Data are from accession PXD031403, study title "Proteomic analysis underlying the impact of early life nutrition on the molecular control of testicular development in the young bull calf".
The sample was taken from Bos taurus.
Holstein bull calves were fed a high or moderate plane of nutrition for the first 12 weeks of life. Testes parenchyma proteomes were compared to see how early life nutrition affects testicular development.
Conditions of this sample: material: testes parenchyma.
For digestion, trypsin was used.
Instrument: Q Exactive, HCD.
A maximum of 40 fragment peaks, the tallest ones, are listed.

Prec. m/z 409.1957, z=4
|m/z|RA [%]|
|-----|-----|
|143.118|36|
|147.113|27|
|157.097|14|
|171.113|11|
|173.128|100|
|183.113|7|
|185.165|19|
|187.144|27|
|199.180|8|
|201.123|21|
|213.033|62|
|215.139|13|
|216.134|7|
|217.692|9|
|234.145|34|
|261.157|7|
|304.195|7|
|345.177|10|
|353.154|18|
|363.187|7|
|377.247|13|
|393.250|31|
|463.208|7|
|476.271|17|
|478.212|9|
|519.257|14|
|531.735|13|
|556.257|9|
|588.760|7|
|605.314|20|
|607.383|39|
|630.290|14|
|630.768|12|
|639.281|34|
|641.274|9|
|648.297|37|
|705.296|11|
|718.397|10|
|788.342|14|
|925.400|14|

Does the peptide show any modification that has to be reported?
No modification to report.

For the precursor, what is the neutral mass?
1632.754 Da = 4 × (m/z − 1.00728).

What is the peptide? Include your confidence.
{"GVSLTNHHFYDESK": 0.99}

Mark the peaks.
y1 = 147.113 | b2 = 157.097 | a3 = 216.134 | y2 = 234.145 | y3-H2O = 345.177 | internal TNH = 353.154 | y3 = 363.187 | y7²⁺ = 463.208 | y4 = 478.212 | y8²⁺ = 531.735 | y9²⁺ = 588.760 | y10-NH3²⁺ = 630.768 | y10²⁺ = 639.281 | y5 = 641.274 | y6 = 788.342 | y7 = 925.400

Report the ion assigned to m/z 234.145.
At m/z 234.145: y2, corresponding to the last 2 residues (SK), charge 1+.

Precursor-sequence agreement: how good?
Using the theoretical m/z of 409.1956, one obtains an error of +0.3 ppm.

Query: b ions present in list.
b2.